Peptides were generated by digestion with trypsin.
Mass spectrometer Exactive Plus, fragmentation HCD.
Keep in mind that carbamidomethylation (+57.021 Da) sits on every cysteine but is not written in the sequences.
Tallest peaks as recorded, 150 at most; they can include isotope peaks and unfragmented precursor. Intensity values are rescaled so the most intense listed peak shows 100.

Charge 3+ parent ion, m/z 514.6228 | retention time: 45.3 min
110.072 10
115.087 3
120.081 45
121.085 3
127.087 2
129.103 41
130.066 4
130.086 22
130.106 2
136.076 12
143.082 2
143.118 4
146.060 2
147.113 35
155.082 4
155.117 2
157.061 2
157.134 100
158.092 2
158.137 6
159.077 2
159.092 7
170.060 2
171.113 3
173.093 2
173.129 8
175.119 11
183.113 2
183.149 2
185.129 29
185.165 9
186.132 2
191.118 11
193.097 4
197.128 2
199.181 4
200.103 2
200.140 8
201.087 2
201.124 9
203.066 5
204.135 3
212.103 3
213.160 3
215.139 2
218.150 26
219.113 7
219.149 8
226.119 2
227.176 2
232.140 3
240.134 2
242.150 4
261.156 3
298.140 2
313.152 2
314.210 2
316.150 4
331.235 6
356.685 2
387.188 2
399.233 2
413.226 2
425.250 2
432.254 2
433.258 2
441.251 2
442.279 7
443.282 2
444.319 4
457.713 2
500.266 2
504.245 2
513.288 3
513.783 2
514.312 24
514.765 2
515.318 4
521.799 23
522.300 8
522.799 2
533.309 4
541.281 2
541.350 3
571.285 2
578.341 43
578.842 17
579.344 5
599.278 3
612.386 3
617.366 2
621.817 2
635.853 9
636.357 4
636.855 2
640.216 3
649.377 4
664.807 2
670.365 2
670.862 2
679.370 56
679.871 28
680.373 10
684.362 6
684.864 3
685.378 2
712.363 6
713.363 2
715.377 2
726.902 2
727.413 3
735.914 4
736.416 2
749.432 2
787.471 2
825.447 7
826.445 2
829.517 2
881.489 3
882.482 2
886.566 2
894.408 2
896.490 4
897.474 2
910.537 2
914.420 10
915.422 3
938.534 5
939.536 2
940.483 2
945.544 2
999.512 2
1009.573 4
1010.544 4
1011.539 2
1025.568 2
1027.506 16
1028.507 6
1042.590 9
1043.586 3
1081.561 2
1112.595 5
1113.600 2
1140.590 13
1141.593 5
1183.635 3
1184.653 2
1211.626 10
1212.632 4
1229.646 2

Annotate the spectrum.
y1 +K: 147.113
y2 +A: 218.150
y3 +L: 331.235
y4 +L: 444.319
y8: 945.544
y9 +P: 1042.590
y9(2+): 521.799
y10(2+) +L: 578.341
y11(2+) +D: 635.853
y12(2+) +S: 679.370
y13(2+) +L: 735.914
b2 +AL: 185.129
b4 +SD: 387.188
b7 +LPS: 684.362
b11: 1211.626
y1-H2O: 129.103
y1-NH3: 130.086
y2-H2O: 200.140
y2-NH3: 201.124
y3-NH3: 314.210
y6-NH3: 685.378
y9-NH3: 1025.568
y12-H2O(2+): 670.365
y13-H2O(2+): 726.902
a2: 157.134
a11: 1183.635
LL-CO internal: 199.181
SD internal: 203.066
LL internal: 227.176
LSD-H2O internal: 298.140
LSD internal: 316.150
PSREE internal: 599.278
PSREEL internal: 712.363
y1-H2O+i: 130.106
a2+i: 158.137
b2+i: 186.132
y9(2+)+i: 522.300
y9(2+)+2i: 522.799
y10(2+)+i: 578.842
y10(2+)+2i: 579.344
y11(2+)+i: 636.357
y11(2+)+2i: 636.855
y12-H2O(2+)+i: 670.862
y12(2+)+i: 679.871
y12(2+)+2i: 680.373
PSREEL internal+i: 713.363
y13(2+)+i: 736.416
y9+i: 1043.586
b11+i: 1212.632

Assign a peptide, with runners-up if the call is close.
#1 ALSDLPSREELLAK (confidence 99%)

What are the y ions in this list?
y1, y2, y3, y4, y8, y9, y10, y11, y12 and y13.